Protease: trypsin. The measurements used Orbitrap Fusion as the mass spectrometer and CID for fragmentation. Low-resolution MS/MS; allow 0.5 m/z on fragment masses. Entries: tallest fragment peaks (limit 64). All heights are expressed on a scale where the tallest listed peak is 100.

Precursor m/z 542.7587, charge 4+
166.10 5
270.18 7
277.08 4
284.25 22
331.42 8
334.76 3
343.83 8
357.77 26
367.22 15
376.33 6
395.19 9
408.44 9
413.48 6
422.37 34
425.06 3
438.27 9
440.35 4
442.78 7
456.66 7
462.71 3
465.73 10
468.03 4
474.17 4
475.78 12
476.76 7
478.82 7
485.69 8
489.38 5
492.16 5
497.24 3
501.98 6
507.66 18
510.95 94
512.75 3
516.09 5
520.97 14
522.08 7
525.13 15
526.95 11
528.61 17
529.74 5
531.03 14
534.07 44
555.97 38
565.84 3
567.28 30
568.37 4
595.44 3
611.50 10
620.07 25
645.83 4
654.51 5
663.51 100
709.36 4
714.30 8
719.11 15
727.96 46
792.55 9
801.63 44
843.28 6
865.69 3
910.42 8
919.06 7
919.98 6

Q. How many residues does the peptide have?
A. It contains 16 residues.

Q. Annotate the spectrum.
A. 331.42 = y(2) +RR | 475.78 = y(8)²⁺ | 555.97 = y(9)²⁺ +C[+57.0215] | 620.07 = y(10)²⁺ +Q | 663.51 = y(11)²⁺ +S | 727.96 = y(12)²⁺ +E | 485.69 = y(12)³⁺ | 801.63 = y(13)²⁺ +F | 367.22 = b(1) +[+229.1629]-H | 438.27 = b(2) +A | 567.28 = b(3) +E | 284.25 = b(3)²⁺ | 714.30 = b(4) +F | 357.77 = b(4)²⁺ | 843.28 = b(5) +E | 422.37 = b(5)²⁺ | 465.73 = b(6)²⁺ +S | 709.36 = b(10)²⁺ | 792.55 = y(13)-H2O²⁺ | 568.37 = b(3) 13C

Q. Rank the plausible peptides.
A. [+229.1629]-HAEFESQC[+57.0215]AQYAADRR [99%]